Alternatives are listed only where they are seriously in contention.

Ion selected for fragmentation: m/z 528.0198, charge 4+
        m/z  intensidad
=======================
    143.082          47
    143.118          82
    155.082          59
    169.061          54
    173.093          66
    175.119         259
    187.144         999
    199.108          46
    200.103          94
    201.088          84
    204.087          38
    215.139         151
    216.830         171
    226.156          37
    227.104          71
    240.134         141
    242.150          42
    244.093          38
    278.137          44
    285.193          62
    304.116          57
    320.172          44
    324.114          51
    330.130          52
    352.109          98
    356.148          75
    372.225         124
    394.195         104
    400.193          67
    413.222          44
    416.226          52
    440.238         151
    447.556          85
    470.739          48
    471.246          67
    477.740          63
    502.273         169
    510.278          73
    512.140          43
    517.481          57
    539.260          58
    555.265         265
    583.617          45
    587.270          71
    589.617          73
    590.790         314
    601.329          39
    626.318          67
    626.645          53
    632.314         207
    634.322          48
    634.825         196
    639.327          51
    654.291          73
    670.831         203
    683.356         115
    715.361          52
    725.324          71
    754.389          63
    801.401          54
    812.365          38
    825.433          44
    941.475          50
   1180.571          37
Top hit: TLKEEAEKPEEAAKDQHR
Confidence in the match: almost certain
Not ruled out: none close
Calculated monoisotopic mass: 2108.0498 Da; Order not fixed by the main ion series: T1-L2, A6-E7, P9-E10, Q16-H17
Labelled peaks: [(143.082, "internal AA"), (173.093, "internal EA-CO"), (175.119, "y1+"), (187.144, "a2+"), (199.108, "internal PE-CO"), (201.088, "internal EA"), (215.139, "b2+"), (226.156, "internal KP"), (227.104, "internal PE"), (244.093, "internal DQ"), (278.137, "y4++"), (330.130, "internal EEA"), (356.148, "internal PEE"), (394.195, "y10+++"), (413.222, "y7++"), (440.238, "y3+"), (477.740, "y8++"), (555.265, "y4+"), (589.617, "y15+++"), (590.790, "y10++"), (601.329, "b5+"), (626.318, "internal PEEAAK"), (632.314, "y16+++"), (683.356, "y5+"), (754.389, "y6+"), (801.401, "b7+"), (825.433, "y7+"), (1180.571, "y10+")]

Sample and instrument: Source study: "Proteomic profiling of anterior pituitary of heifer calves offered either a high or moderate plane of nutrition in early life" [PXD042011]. Sample from Bos taurus. Digest: trypsin. Fragment spectra were generated by HCD and measured on Q Exactive HF.